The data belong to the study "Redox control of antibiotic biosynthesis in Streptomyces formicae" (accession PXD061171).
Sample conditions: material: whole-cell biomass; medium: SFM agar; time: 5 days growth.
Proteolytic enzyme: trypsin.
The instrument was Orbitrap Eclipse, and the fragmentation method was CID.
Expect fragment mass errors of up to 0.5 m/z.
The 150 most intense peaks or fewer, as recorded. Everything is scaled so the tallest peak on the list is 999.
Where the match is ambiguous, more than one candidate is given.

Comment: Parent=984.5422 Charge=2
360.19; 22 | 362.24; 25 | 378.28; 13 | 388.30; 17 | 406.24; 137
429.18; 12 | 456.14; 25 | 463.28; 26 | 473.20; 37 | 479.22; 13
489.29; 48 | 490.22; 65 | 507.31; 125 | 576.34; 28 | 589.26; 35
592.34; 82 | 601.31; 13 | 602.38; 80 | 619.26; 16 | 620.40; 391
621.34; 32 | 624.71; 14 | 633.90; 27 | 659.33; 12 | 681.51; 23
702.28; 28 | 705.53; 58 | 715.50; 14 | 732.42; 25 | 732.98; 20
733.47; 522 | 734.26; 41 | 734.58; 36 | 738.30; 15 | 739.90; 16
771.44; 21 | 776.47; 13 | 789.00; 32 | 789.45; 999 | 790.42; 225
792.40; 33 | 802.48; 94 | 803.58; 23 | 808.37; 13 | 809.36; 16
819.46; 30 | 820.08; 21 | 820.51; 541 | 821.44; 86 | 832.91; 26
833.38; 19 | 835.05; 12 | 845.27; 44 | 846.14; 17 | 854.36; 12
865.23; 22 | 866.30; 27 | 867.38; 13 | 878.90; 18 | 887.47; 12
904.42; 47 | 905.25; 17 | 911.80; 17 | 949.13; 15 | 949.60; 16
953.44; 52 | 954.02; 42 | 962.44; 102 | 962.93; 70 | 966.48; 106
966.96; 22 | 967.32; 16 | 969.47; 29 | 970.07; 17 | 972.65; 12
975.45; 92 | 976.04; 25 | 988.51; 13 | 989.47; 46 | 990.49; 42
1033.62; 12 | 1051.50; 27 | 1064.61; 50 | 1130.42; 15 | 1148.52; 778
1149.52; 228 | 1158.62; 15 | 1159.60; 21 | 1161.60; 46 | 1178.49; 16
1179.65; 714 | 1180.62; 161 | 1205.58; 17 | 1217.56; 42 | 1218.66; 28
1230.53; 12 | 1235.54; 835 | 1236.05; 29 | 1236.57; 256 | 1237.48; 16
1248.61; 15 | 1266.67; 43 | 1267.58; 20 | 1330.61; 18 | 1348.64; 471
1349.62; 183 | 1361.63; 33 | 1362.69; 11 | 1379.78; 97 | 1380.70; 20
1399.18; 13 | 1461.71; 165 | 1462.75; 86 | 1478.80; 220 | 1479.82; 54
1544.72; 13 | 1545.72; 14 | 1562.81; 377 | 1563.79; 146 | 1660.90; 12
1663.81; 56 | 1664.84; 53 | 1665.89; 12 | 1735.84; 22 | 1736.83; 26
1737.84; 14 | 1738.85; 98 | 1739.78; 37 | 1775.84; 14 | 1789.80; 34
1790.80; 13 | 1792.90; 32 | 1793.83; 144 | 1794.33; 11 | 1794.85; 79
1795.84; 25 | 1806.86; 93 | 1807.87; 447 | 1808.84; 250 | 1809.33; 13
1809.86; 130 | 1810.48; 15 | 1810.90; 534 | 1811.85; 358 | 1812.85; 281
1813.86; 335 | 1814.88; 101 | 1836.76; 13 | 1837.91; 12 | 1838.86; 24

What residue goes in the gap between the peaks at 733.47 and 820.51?
The gap amounts to 87.04; the matching residue is serine (S) at residue mass 87.03.

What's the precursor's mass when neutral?
First m/z − 1.00728, then × 2: 1967.070 Da.

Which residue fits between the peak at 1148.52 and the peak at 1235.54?
That is a gap of 87.02, so it matches serine (S) (residue mass 87.03).

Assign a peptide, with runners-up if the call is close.
[+304.2071]-TTLLSPFDSLVWER
Probability correct: 0.99

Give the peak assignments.
789.45 = y6+ | 1235.54 = y10+ | 1148.52 = y9+ | 1179.65 = b8+ | 820.51 = b5+ | 733.47 = b4+ | 1348.64 = y11+ | 620.40 = b3+ | 1562.81 = y13+ | 1149.52 = y9+ isotope | 790.42 = y6+ isotope | 1478.80 = b11+ | 1349.62 = y11+ isotope | 1461.71 = y12+ | 1180.62 = b8+ isotope | 1563.79 = y13+ isotope | 1793.83 = b13+ | 406.24 = b1+ | 507.31 = b2+ | 1379.78 = b10+ | 802.48 = b5-H2O+ | 975.45 = parent-H2O++ | 1462.75 = y12+ isotope | 821.44 = b5+ isotope | 592.34 = a3+ | 602.38 = b3-H2O+ | 490.22 = y3+ | 705.53 = a4+ | 1479.82 = b11+ isotope | 1064.61 = b7+ | 489.29 = b2-H2O+ | 904.42 = y7+ | 1161.60 = b8-H2O+ | 1266.67 = b9+ | 1217.56 = y10-H2O+ | 473.20 = y3-NH3+ | 589.26 = y4+ | 792.40 = a5+ | 621.34 = b3+ isotope | 1218.66 = y10-H2O+ isotope | 702.28 = y5+ | 1051.50 = y8+ | 803.58 = b5-H2O+ isotope | 771.44 = y6-H2O+ | 1267.58 = b9+ isotope | 1380.70 = b10+ isotope | 905.25 = y7+ isotope

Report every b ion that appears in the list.
b1, b2, b3, b4, b5, b7, b8, b9, b10, b11 and b13.

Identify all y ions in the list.
y3, y4, y5, y6, y7, y8, y9, y10, y11, y12 and y13.

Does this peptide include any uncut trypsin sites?
None present.